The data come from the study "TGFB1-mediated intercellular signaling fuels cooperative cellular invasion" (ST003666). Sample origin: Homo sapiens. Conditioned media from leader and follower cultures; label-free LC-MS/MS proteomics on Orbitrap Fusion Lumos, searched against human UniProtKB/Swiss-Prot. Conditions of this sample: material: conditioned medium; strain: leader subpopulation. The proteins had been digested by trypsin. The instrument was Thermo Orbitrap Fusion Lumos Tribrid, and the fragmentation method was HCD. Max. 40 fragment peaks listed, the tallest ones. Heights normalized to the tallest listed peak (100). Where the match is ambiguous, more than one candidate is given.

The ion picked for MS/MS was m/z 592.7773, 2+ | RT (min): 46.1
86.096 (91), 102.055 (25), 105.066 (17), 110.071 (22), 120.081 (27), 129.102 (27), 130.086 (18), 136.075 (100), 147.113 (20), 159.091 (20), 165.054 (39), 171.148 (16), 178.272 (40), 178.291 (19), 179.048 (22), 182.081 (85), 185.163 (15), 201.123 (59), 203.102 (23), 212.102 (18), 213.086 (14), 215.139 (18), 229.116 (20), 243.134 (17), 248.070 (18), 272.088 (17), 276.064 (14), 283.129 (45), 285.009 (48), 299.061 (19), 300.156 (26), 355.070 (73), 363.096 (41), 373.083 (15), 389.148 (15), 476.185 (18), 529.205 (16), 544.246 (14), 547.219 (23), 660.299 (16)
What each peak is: 182.081 y1 | 283.129 y2 | 248.070 b2 | 363.096 b3 | 476.185 b4 | 547.219 b5 | 660.299 b6 | 529.205 b5-H2O | 300.156 internal-DLA | 389.148 internal-C[Carbamidomethyl]DL | 86.096 imm L/I | 102.055 imm E | 136.075 imm Y
Call: SC[Carbamidomethyl]DLALLETY (99%)
Modifications: carbamidomethylation on C2; Molecular formula: C51H81N11O19S; Error: -2.6 ppm; Matched intensity: 43%; Measured neutral mass: 1183.540 Da; Peptide ends: one end was not made by the enzyme; Order not fixed by the main ion series: S1-C2, L7-E8